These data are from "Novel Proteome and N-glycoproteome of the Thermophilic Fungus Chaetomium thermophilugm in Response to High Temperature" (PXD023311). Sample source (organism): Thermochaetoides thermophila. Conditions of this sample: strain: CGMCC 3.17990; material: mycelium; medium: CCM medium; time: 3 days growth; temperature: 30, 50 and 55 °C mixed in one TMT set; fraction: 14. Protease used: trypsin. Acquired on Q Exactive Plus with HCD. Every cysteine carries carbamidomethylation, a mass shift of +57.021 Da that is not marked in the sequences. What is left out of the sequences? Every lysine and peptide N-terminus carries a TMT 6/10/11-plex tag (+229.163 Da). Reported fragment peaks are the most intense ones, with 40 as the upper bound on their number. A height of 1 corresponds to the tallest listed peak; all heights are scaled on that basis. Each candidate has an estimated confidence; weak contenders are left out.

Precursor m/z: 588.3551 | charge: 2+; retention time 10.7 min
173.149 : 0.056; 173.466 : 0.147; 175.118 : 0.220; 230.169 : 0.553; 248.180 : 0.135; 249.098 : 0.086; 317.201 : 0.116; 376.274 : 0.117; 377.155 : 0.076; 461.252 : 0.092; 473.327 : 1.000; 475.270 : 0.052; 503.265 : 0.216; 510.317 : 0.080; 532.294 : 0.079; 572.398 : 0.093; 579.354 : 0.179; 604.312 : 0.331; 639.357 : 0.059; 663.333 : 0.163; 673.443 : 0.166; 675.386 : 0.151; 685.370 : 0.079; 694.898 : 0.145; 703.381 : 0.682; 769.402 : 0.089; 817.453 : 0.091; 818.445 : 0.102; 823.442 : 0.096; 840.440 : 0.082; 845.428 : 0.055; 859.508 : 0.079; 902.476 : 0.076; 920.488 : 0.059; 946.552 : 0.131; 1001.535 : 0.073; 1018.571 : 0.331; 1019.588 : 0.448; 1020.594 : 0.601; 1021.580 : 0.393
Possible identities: {"SGETVPK": "confident, 99%"}
Formula: C46[13C]8H92N10[15N]2O16
Precursor error: -0.6 ppm
Backbone bonds with an ion: 5 of 6
Source protein: Kinesin-like protein (CTHT_0034320, G0S663)
Peak labels:
m/z 376.27: y1
m/z 473.33: y2
m/z 572.40: y3
m/z 673.44: y4
m/z 859.51: y6
m/z 317.20: b1
m/z 503.27: b3
m/z 604.31: b4
m/z 703.38: b5
m/z 685.37: b5-H2O
m/z 475.27: a3
m/z 675.39: a5
m/z 579.35: precursor-H2O++
m/z 230.17: intact tag
Likely interfering peptide: APQGEGAPPSPGPVNR/3 at m/z 587.31, with y1 175.12, y6 639.36, b6 769.40, y8 823.44, b7 840.44, y9 920.49